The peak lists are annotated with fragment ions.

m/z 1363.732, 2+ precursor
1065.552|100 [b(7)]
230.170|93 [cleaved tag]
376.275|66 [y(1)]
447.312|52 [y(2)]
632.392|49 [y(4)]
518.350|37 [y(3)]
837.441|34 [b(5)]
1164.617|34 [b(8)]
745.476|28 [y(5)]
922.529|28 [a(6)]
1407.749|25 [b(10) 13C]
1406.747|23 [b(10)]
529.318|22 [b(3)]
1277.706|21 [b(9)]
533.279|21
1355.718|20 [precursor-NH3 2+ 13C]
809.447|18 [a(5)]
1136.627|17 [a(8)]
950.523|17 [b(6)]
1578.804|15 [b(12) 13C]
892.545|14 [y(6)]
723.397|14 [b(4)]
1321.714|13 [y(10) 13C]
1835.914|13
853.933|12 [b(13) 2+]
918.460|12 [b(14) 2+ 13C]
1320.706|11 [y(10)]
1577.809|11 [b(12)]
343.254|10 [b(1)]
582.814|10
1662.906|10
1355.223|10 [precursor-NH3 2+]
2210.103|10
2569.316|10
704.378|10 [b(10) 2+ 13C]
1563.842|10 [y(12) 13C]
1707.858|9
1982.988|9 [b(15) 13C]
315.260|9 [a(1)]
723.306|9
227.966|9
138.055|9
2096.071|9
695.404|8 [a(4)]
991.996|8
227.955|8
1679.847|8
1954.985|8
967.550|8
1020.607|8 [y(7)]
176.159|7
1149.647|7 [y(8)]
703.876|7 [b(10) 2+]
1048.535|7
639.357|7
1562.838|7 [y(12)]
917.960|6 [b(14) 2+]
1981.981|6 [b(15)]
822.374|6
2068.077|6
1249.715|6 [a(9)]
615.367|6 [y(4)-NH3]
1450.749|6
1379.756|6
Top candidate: (tmt)-LGEH(cam)NIDVLEGNEQFINAAK(tmt)
Match confidence: 0.75
Observed mass: 2725.449 Da

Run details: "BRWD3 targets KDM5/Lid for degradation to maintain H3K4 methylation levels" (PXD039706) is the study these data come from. The sample was sourced from Drosophila melanogaster. The sample: material: embryos; time: 18-24 h after egg laying; extract: anti-HA immunoprecipitation; mixed conditions: BRWD3-HA IP and Oregon-R control IP, 3 replicates each. Protein digestion was performed with trypsin. MS2 spectra: HCD, acquired on Orbitrap Fusion.